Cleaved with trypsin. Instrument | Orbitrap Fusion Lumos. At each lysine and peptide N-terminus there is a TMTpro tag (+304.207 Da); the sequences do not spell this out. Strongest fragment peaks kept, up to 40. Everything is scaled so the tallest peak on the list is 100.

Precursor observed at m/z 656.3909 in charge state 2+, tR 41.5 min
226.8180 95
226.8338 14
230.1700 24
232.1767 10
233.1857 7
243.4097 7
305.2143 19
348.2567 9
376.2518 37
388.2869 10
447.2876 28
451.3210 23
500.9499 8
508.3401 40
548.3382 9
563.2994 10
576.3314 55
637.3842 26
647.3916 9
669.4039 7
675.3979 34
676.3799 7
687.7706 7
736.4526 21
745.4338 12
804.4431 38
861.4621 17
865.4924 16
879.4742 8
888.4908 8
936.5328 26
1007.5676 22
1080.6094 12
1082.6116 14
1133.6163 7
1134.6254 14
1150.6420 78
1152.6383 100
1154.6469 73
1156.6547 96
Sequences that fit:
#1 AAEVEGK - 99%
Modifications: only the fixed ones
Formula: C45[13C]14H100N10[15N]4O18
Share of listed intensity explained: 39%
Backbone bonds with an ion: 6 of 6
Residues whose order the peaks leave open: none
Interpreted peaks: cleaved tag 305.21; a1 348.26; b1 376.25; b2 447.29; y1 451.32; y2 508.34; a3 548.34; b3 576.33; y3 637.38; p-H2O 2+ 647.39; b4 675.40; y4 736.45; b5 804.44; b6 861.46; y5 865.49; y6 936.53